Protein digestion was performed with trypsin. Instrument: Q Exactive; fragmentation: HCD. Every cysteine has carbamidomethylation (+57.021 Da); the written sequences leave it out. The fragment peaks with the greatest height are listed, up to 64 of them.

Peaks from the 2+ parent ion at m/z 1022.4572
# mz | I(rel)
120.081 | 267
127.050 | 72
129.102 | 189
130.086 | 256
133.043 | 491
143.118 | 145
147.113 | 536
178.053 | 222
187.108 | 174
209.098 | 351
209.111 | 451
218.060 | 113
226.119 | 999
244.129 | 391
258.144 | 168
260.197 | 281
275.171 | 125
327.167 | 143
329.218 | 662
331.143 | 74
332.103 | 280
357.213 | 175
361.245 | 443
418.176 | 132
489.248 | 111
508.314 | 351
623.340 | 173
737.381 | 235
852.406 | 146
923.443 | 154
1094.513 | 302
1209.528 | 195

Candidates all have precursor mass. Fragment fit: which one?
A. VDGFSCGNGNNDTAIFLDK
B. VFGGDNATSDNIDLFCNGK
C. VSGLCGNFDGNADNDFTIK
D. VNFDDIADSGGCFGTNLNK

Option C.

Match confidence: confident, 99%
Matched peaks:
147.113	y1
260.197	y2
361.245	y3
508.314	y4
623.340	y5
737.381	y6
852.406	y7
923.443	y8
1094.513	y10
1209.528	y11
187.108	b2
244.129	b3
357.213	b4
129.102	y1-H2O
130.086	y1-NH3
226.119	b3-H2O
329.218	a4
218.060	int. CG
258.144	int. SGL
331.143	int. GLC
332.103	int. CGN
418.176	int. SGLC
120.081	imm. F
133.043	imm. C(cam)